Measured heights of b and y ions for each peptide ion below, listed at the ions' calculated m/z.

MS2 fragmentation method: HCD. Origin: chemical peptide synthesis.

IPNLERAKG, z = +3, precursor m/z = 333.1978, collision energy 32
204.1343 <5> <y(2)>
211.1441 <2> <b(2)>
275.1714 <4> <y(3)>
280.6612 <1> <y(5)++>
325.1870 <3> <b(3)>
337.2032 <6> <y(6)++>
394.2247 <7> <y(7)++>
431.2725 <11> <y(4)>
442.7511 <13> <y(8)++>
560.3151 <34> <y(5)>
673.3992 <56> <y(6)>
787.4421 <100> <y(7)>

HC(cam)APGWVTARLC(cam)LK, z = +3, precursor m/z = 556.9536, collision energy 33
147.1128 <41> <y(1)>
260.1969 <10> <y(2)>
298.0968 <65> <b(2)>
345.2100 <5> <y(5)++>
355.1474 <10> <b(6)++>
369.1339 <24> <b(3)>
380.7285 <3> <y(6)++>
420.2275 <10> <y(3)>
431.2524 <11> <y(7)++>
455.2054 <3> <b(8)++>
480.7866 <8> <y(8)++>
523.2082 <36> <b(5)>
533.3116 <5> <y(4)>
568.7745 <5> <b(10)++>
573.8262 <6> <y(9)++>
602.3370 <11> <y(10)++>
625.3166 <6> <b(11)++>
650.8633 <100> <y(11)++>
686.3819 <56> <y(12)++>
689.4127 <6> <y(5)>
705.3319 <22> <b(12)++>
709.2875 <36> <b(6)>
760.4498 <14> <y(6)>
761.8739 <8> <b(13)++>
766.3972 <43> <y(13)++>
808.3559 <11> <b(7)>
861.4975 <63> <y(7)>
960.5659 <27> <y(8)>
1146.6453 <5> <y(9)>
1203.6666 <10> <y(10)>
1300.7195 <11> <y(11)>

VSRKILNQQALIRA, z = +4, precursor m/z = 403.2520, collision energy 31
187.1077 <3> <b(2)>
236.6657 <5> <y(4)++>
246.1561 <13> <y(2)>
271.1765 <1> <b(7)+++>
313.8627 <10> <b(8)+++>
343.2088 <3> <b(3)>
349.2396 <3> <b(6)++>
359.2401 <97> <y(3)>
406.2610 <9> <b(7)++>
470.2903 <38> <b(8)++>
471.3038 <7> <b(4)>
472.3242 <100> <y(4)>
504.3107 <5> <y(13)+++>
534.3196 <12> <b(9)++>
543.3613 <38> <y(5)>
569.8382 <6> <b(10)++>
584.3879 <4> <b(5)>
671.4199 <3> <y(6)>
697.4719 <6> <b(6)>
811.5148 <3> <b(7)>
939.5734 <2> <b(8)>

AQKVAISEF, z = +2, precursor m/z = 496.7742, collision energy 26
166.0863 <100> <y(1)>
200.1030 <25> <b(2)>
295.1288 <10> <y(2)>
306.1974 <2> <b(6)++>
328.1979 <5> <b(3)>
349.7134 <2> <b(7)++>
382.1609 <21> <y(3)>
397.2263 <1> <y(7)++>
414.2347 <11> <b(8)++>
427.2664 <11> <b(4)>
461.2556 <4> <y(8)++>
495.2449 <5> <y(4)>
498.3035 <17> <b(5)>
566.2820 <2> <y(5)>
611.3875 <35> <b(6)>
665.3505 <3> <y(6)>
698.4196 <13> <b(7)>
793.4454 <26> <y(7)>
827.4622 <24> <b(8)>

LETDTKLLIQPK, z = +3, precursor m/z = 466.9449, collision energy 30
147.1128 <9> <y(1)>
243.1339 <47> <b(2)>
244.1656 <100> <y(2)>
344.1816 <2> <b(3)>
372.2242 <13> <y(3)>
420.2893 <10> <y(7)++>
459.2086 <3> <b(4)>
470.8131 <45> <y(8)++>
485.3082 <28> <y(4)>
528.3266 <13> <y(9)++>
578.8505 <98> <y(10)++>
598.3923 <46> <y(5)>
643.3718 <68> <y(11)++>
688.3512 <6> <b(6)>
711.4763 <65> <y(6)>
801.4352 <7> <b(7)>
839.5713 <10> <y(7)>
914.5193 <7> <b(8)>
940.6190 <8> <y(8)>
1055.6459 <5> <y(9)>

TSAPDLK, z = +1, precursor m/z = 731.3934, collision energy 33
147.1128 <9> <y(1)>
189.0870 <3> <b(2)>
260.1241 <7> <b(3)>
260.1969 <56> <y(2)>
375.2238 <8> <y(3)>
472.2038 <8> <b(5)>
472.2766 <100> <y(4)>
543.3137 <22> <y(5)>
585.2878 <4> <b(6)>
630.3457 <5> <y(6)>